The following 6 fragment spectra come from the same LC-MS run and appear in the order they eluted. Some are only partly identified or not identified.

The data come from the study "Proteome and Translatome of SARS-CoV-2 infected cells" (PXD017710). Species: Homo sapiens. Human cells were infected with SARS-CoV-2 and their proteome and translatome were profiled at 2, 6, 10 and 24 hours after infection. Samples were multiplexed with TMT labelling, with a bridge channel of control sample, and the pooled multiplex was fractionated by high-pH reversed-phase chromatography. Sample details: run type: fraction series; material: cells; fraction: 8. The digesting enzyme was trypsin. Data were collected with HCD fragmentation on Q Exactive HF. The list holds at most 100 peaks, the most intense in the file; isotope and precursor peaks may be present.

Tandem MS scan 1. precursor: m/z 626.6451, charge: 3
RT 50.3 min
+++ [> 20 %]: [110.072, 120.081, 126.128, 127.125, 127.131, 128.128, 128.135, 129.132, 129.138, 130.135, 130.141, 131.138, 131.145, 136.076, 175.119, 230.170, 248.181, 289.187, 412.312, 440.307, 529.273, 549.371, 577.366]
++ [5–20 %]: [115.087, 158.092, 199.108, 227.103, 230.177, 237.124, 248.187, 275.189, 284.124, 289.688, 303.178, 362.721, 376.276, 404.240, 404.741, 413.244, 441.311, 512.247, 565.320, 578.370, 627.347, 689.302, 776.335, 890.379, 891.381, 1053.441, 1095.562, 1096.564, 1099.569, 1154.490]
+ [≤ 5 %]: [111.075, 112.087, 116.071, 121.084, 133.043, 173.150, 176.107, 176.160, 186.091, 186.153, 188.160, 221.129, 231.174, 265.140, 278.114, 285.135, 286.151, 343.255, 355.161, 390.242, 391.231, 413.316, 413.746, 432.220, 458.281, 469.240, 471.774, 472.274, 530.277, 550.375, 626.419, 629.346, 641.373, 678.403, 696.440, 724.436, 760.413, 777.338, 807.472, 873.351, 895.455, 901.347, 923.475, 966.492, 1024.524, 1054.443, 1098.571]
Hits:
- [+229.1629]-PLHFTYNSC[+57.0215]PEGAR	high
Modifications: a TMT 6/10/11-plex tag on the N-terminus and carbamidomethylation on C9; Monoisotopic mass: 1876.9093 Da; Matched intensity: 84%; Bond coverage: 11 of 13; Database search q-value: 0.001; Stretches of unproven order: P1-L2, G12-A13
Interpreted peaks: y1 (175.119) | y3 (303.178) | y4 (432.220) | y5 (529.273) | y5^2+ (265.140) | y6 (689.302) | y7 (776.335) | y8 (890.379) | y9 (1053.441) | y10 (1154.490) | b2 (440.307) | b3 (577.366) | b3^2+ (289.187) | b4 (724.436) | b4^2+ (362.721) | b5^2+ (413.244) | y1-17 (158.092) | y3-17 (286.151) | y5-17 (512.247) | y8-17 (873.351) | b5-18 (807.472) | b5-18^2+ (404.240) | a2 (412.312) | a3 (549.371) | a4 (696.440) | internal-PE-28 (199.108) | internal-PE (227.103) | internal-YN (278.114) | internal-PEG (284.124) | internal-HF (285.135) | internal-PEGA (355.161) | imm. H (110.072) | imm. R-17 (112.087) | imm. F (120.081) | imm. C(cam) (133.043) | imm. Y (136.076) | intact tag (230.170) | reporter ion (126.128) | reporter ion (127.125) | reporter ion (127.131) | reporter ion (128.128) | reporter ion (128.135) | reporter ion (129.132) | reporter ion (129.138) | reporter ion (130.135) | reporter ion (130.141) | reporter ion (131.138) | reporter ion (131.145) | imm. H M+1 (111.075) | imm. F M+1 (121.084) | intact tag M+1 (231.174) | b3^2+ M+1 (289.688) | b5-18^2+ M+1 (404.741) | a2 M+1 (413.316) | b5^2+ M+1 (413.746) | b2 M+1 (441.311) | y5 M+1 (530.277) | a3 M+1 (550.375) | b3 M+1 (578.370) | y7 M+1 (777.338) | y8 M+1 (891.381) | y9 M+1 (1054.443)

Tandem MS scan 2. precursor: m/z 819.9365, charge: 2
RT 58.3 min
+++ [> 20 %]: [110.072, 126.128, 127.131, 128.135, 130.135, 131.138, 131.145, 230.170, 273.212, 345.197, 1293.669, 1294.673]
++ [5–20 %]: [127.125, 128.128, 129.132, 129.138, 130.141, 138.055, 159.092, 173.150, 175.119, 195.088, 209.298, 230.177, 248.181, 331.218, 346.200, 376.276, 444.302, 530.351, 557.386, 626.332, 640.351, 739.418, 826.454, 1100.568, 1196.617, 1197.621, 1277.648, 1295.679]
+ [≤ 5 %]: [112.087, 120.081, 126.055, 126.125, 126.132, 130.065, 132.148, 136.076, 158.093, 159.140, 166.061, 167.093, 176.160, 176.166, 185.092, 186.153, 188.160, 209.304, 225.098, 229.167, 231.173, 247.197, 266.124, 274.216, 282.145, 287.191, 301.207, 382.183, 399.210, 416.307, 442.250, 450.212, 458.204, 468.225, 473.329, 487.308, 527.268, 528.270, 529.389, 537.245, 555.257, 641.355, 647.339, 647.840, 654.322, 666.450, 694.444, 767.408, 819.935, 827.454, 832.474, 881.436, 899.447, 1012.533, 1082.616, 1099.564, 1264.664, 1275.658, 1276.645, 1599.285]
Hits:
- [+229.1629]-DPPSWSVLAGHSR at M+1	high
Modifications: a TMT 6/10/11-plex tag on the N-terminus; Monoisotopic mass: 1636.8524 Da; Matched intensity: 76%; Bond coverage: 10 of 12; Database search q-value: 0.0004; Stretches of unproven order: A9-G10, H11-S12
Interpreted peaks: y1 (175.119) | y3 (399.210) | y5 (527.268) | y6 (640.351) | y7 (739.418) | y8 (826.454) | y9 (1012.533) | y10 (1099.564) | y11 (1196.617) | y12 (1293.669) | y12^2+ (647.339) | b1 (345.197) | b2 (442.250) | b4 (626.332) | b6 (899.447) | y1-17 (158.093) | y3-17 (382.183) | y12-18 (1275.658) | y12-17 (1276.645) | b6-18 (881.436) | internal-AGH (266.124) | internal-PPS (282.145) | internal-PSWS (458.204) | internal-PPSW (468.225) | internal-PPSWS (555.257) | internal-PPSWSV (654.322) | imm. H (110.072) | imm. R-17 (112.087) | imm. W (159.092) | intact tag (230.170) | reporter ion (126.125) | reporter ion (126.128) | reporter ion (126.132) | reporter ion (127.125) | reporter ion (127.131) | reporter ion (128.128) | reporter ion (128.135) | reporter ion (129.132) | reporter ion (129.138) | reporter ion (130.135) | reporter ion (130.141) | reporter ion (131.138) | reporter ion (131.145) | reporter ion M+1 (132.148) | intact tag M+1 (231.173) | b1 M+1 (346.200) | y5 M+1 (528.270) | y6 M+1 (641.355) | y12^2+ M+1 (647.840) | y8 M+1 (827.454) | y10 M+1 (1100.568) | y11 M+1 (1197.621) | y12-17 M+1 (1277.648) | y12 M+1 (1294.673) | y12 M+2 (1295.679)

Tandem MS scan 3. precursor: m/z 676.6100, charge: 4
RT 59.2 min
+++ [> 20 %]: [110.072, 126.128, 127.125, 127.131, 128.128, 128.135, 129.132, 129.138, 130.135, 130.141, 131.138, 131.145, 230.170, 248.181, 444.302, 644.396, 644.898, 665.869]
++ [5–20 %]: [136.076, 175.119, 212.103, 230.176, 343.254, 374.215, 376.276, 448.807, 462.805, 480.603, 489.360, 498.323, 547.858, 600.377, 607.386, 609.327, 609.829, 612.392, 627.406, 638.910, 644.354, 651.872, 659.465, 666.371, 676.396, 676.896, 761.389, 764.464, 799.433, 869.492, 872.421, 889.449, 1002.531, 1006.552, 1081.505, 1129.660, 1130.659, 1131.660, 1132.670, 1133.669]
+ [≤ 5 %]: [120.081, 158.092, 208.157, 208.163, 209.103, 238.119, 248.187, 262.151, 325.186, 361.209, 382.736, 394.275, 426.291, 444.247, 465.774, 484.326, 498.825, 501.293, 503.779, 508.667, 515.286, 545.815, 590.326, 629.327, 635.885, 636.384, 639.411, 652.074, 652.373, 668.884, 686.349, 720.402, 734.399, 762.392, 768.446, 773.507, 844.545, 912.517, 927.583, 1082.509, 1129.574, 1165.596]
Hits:
- [+229.1629]-LTPAS[-18.0106]STHPNLHAYLQGNTQVSR	low
- [+229.1629]-LTPASS[-18.0106]THPNLHAYLQGNTQVSR	very low
- [+229.1629]-LTPASST[-18.0106]HPNLHAYLQGNTQVSR	very low
Too few site-determining ions to place the modification firmly.
Interpreted peaks under the best match: y1 (175.119) | y2 (262.151) | y5 (590.326) | y7 (761.389) | y8 (889.449) | y9 (1002.531) | y10 (1165.596) | b1 (343.254) | b2 (444.302) | b4 (612.392) | b6 (768.446) | b7 (869.492) | b8 (1006.552) | b8^2+ (503.779) | b10^2+ (609.327) | b11^2+ (665.869) | b12^2+ (734.399) | y1-17 (158.092) | y8-17 (872.421) | b2-18 (426.291) | internal-PAS[-18.0106] (238.119) | internal-PNL (325.186) | imm. H (110.072) | imm. Y (136.076) | intact tag (230.170) | reporter ion (126.128) | reporter ion (127.125) | reporter ion (127.131) | reporter ion (128.128) | reporter ion (128.135) | reporter ion (129.132) | reporter ion (129.138) | reporter ion (130.135) | reporter ion (130.141) | reporter ion (131.138) | reporter ion (131.145) | b10^2+ M+1 (609.829) | b11^2+ M+1 (666.371) | y7 M+1 (762.392)

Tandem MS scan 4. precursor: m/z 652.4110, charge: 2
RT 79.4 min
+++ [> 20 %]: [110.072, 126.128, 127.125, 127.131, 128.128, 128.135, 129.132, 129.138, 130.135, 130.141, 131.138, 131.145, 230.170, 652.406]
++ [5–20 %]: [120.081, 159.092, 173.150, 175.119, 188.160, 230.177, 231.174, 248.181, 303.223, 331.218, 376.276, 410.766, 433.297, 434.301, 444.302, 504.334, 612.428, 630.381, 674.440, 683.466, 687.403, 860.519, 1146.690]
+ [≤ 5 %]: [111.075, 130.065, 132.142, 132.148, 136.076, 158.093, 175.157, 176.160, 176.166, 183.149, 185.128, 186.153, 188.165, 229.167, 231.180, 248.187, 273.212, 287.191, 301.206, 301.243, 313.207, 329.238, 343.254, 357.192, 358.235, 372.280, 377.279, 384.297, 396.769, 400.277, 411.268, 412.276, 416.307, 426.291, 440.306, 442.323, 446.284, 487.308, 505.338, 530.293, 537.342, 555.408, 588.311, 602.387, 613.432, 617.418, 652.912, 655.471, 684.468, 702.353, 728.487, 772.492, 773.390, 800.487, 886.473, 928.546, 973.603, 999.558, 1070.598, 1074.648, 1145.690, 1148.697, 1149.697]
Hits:
- [+229.1629]-TLWGIQK[+229.1629]	high
Modifications: a TMT 6/10/11-plex tag on the N-terminus and a TMT 6/10/11-plex tag on K7; Monoisotopic mass: 1302.8066 Da; Matched intensity: 76%; Bond coverage: 6 of 6; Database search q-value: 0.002; Stretches of unproven order: none
Interpreted peaks: y1 (376.276) | y2 (504.334) | y3 (617.418) | y4 (674.440) | y5 (860.519) | y6 (973.603) | y6^2+ (487.308) | b1 (331.218) | b2 (444.302) | b3 (630.381) | b4 (687.403) | b5 (800.487) | b6 (928.546) | b2-18 (426.291) | a1 (303.223) | a2 (416.307) | a3 (602.387) | a5 (772.492) | precursor^2+ (652.406) | internal-LWG (357.192) | imm. W (159.092) | intact tag (230.170) | reporter ion (126.128) | reporter ion (127.125) | reporter ion (127.131) | reporter ion (128.128) | reporter ion (128.135) | reporter ion (129.132) | reporter ion (129.138) | reporter ion (130.135) | reporter ion (130.141) | reporter ion (131.138) | reporter ion (131.145) | reporter ion M+1 (132.142) | reporter ion M+1 (132.148) | intact tag M+1 (231.174) | y1 M+1 (377.279) | y2 M+1 (505.338) | precursor^2+ M+1 (652.912)

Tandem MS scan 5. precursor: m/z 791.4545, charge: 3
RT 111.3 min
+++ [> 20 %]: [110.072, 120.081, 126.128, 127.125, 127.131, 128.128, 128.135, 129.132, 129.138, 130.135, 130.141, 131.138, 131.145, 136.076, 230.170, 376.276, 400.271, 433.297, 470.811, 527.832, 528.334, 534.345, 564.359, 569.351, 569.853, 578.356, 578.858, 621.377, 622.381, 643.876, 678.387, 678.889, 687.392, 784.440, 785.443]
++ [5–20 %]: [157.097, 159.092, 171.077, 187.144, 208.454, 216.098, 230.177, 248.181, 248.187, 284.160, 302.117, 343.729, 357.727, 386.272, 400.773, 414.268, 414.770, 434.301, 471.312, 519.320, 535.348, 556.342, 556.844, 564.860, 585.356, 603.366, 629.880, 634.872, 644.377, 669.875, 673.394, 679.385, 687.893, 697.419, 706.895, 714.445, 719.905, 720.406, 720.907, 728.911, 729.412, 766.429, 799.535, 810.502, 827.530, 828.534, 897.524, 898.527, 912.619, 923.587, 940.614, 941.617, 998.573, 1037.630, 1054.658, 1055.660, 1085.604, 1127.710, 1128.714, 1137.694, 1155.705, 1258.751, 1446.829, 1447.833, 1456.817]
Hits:
- [+229.1629]-RLNTILNTMSTIYSTGK[+229.1629] at M+1	high
Modifications: a TMT 6/10/11-plex tag on the N-terminus and a TMT 6/10/11-plex tag on K17; Monoisotopic mass: 2370.3347 Da; Matched intensity: 84%; Bond coverage: 14 of 16; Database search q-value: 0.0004; Stretches of unproven order: L2-T4
Interpreted peaks: y1 (376.276) | y2 (433.297) | y3 (534.345) | y4 (621.377) | y5 (784.440) | y6 (897.524) | y7 (998.573) | y8 (1085.604) | b1 (386.272) | b4 (714.445) | b4^2+ (357.727) | b5 (827.530) | b5^2+ (414.268) | b6 (940.614) | b6^2+ (470.811) | b7 (1054.658) | b7^2+ (527.832) | b8 (1155.705) | b8^2+ (578.356) | b9^2+ (643.876) | b10^2+ (687.392) | y4-18 (603.366) | y5-18 (766.429) | b4-17 (697.419) | b5-17 (810.502) | b6-17 (923.587) | b7-17 (1037.630) | b7-17^2+ (519.320) | b8-18 (1137.694) | b8-18^2+ (569.351) | b9-18^2+ (634.872) | b10-18^2+ (678.387) | b11-18 (1456.817) | b11-18^2+ (728.911) | a5 (799.535) | a6 (912.619) | a8 (1127.710) | internal-NT (216.098) | imm. Y (136.076) | intact tag (230.170) | reporter ion (126.128) | reporter ion (127.125) | reporter ion (127.131) | reporter ion (128.128) | reporter ion (128.135) | reporter ion (129.132) | reporter ion (129.138) | reporter ion (130.135) | reporter ion (130.141) | reporter ion (131.138) | reporter ion (131.145) | b5^2+ M+1 (414.770) | y2 M+1 (434.301) | b6^2+ M+1 (471.312) | b7^2+ M+1 (528.334) | y3 M+1 (535.348) | b8-18^2+ M+1 (569.853) | b8^2+ M+1 (578.858) | y4 M+1 (622.381) | b9^2+ M+1 (644.377) | b10-18^2+ M+1 (678.889) | b10-18^2+ M+2 (679.385) | b10^2+ M+1 (687.893) | b11-18^2+ M+1 (729.412) | y5 M+1 (785.443) | b5 M+1 (828.534) | y6 M+1 (898.527) | b6 M+1 (941.617) | b7 M+1 (1055.660) | a8 M+1 (1128.714)

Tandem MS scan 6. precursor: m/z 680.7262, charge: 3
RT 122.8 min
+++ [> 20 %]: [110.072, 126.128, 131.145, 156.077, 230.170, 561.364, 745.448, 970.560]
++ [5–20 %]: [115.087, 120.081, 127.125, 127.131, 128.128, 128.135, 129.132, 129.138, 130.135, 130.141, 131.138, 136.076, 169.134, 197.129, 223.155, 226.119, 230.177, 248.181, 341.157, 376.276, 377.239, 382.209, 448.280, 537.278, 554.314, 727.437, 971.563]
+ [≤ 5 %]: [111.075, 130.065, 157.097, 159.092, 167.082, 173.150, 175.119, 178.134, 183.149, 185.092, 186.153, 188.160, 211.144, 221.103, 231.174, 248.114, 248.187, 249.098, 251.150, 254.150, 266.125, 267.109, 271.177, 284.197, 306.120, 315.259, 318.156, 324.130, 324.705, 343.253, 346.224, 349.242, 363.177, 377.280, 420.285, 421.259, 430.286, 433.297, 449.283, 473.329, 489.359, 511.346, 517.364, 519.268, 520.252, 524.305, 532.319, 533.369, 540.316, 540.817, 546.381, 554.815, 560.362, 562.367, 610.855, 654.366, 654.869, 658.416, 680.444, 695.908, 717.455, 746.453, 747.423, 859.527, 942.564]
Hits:
- [+229.1629]-FALPSPQHILGLPVGQH	high
Modifications: a TMT 6/10/11-plex tag on the N-terminus; Monoisotopic mass: 2039.1519 Da; Matched intensity: 82%; Bond coverage: 12 of 16; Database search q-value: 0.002; Stretches of unproven order: P6-Q7, L10-G11, P13-V14, G15-Q16
Interpreted peaks: y1 (156.077) | y3 (341.157) | y5 (537.278) | b1 (377.239) | b2 (448.280) | b3 (561.364) | b4 (658.416) | b5 (745.448) | b7 (970.560) | b8^2+ (554.314) | b9^2+ (610.855) | b11^2+ (695.908) | y2-18 (266.125) | y2-17 (267.109) | y3-17 (324.130) | y5-17 (520.252) | b5-18 (727.437) | a1 (349.242) | a2 (420.285) | a3 (533.369) | a5 (717.455) | a7 (942.564) | internal-VG (157.097) | internal-PS-18 (167.082) | internal-PV-28 (169.134) | internal-LP-28 (183.149) | internal-PS (185.092) | internal-PV (197.129) | internal-LP (211.144) | internal-HI-28 (223.155) | internal-PQ (226.119) | internal-HI (251.150) | internal-PVG (254.150) | internal-ILG (284.197) | internal-PQH (363.177) | internal-PVGQ (382.209) | internal-HILG (421.259) | imm. H (110.072) | imm. F (120.081) | intact tag (230.170) | reporter ion (126.128) | reporter ion (127.125) | reporter ion (127.131) | reporter ion (128.128) | reporter ion (128.135) | reporter ion (129.132) | reporter ion (129.138) | reporter ion (130.135) | reporter ion (130.141) | reporter ion (131.138) | reporter ion (131.145) | imm. H M+1 (111.075) | intact tag M+1 (231.174) | b2 M+1 (449.283) | b8^2+ M+1 (554.815) | b3 M+1 (562.367) | b5 M+1 (746.453) | b7 M+1 (971.563)